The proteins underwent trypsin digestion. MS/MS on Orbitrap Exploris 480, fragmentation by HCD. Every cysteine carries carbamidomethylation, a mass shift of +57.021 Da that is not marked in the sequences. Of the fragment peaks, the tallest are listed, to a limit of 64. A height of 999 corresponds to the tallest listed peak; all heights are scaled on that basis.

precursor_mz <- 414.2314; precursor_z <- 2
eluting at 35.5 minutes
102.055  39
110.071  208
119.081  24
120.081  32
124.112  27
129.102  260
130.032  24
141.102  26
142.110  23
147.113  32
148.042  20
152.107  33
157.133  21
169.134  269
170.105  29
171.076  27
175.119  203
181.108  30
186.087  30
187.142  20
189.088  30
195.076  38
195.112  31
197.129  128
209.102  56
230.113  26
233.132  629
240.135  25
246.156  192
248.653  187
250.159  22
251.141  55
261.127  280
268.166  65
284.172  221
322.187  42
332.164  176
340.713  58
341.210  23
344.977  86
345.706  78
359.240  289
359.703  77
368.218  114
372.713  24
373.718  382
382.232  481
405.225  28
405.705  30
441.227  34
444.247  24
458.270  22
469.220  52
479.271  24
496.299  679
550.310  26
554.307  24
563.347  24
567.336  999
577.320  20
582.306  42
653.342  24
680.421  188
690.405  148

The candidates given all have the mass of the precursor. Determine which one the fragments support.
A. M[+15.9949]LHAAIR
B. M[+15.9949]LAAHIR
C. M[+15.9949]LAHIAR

Final answer: C, M[+15.9949]LAHIAR. Matches (b and y ions) = 9 for A, 10 for B and 14 for C.

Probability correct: 99%
Peak identities: 110.071 = Imm-H | 175.119 = y1 | 181.108 = AH-28 internal | 197.129 = b2-64 | 209.102 = AH internal | 233.132 = a2 | 246.156 = y2 | 248.653 = y4(2+) | 261.127 = b2 | 268.166 = b3-64 | 284.172 = y5(2+) | 322.187 = LAH internal | 332.164 = b3 | 340.713 = y6(2+) | 359.240 = y3 | 382.232 = parent-64(2+) | 405.225 = parent-18(2+) | 441.227 = a4 | 469.220 = b4 | 479.271 = y4-17 | 496.299 = y4 | 550.310 = y5-17 | 567.336 = y5 | 582.306 = b5 | 653.342 = b6 | 680.421 = y6